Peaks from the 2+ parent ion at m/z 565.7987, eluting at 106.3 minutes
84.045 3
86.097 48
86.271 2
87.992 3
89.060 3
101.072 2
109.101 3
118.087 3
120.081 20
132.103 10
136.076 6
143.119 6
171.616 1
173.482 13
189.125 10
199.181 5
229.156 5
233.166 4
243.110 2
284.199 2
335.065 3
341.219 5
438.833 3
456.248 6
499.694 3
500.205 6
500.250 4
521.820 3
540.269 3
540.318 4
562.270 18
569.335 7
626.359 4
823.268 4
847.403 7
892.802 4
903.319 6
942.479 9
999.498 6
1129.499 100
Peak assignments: 132.10 -> y1 +L; 189.13 -> y2 +G; 562.27 -> y6; 847.40 -> y9 +GDI; 284.20 -> b3 +GLL; 341.22 -> b4 +G; 456.25 -> b5 +D; 569.34 -> b6 +I; 626.36 -> b7 +G; 942.48 -> b10 +GQM; 999.50 -> b11 +G; 143.12 -> a2; 243.11 -> int(GGQ); 84.05 -> imm(Q-17); 86.10 -> imm(L/I); 101.07 -> imm(Q)
Proposed peptides:
- GLLGDIGGQMGL, confident, 99%
Formula: C48H83N13O16S
Backbone bonds with an ion: 7 of 11
Source protein: Acid-sensing ion channel 1 (ASIC1, P78348)
Taxon: Homo sapiens
Observed mass: 1129.583 Da
Residues the ladder does not order: G1-L3, G8-M10

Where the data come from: Derived from Homo sapiens. Sample conditions: run type: fraction series; strain: SK-N-MC expressing HLA-A*02:01; material: cells; health: Ewing sarcoma; treatment: untreated; extract: HLA class I peptides (bb7.2 immunoprecipitation); fraction: 8. No protease digestion was performed before the peptides were measured. Source instrument: Orbitrap Fusion.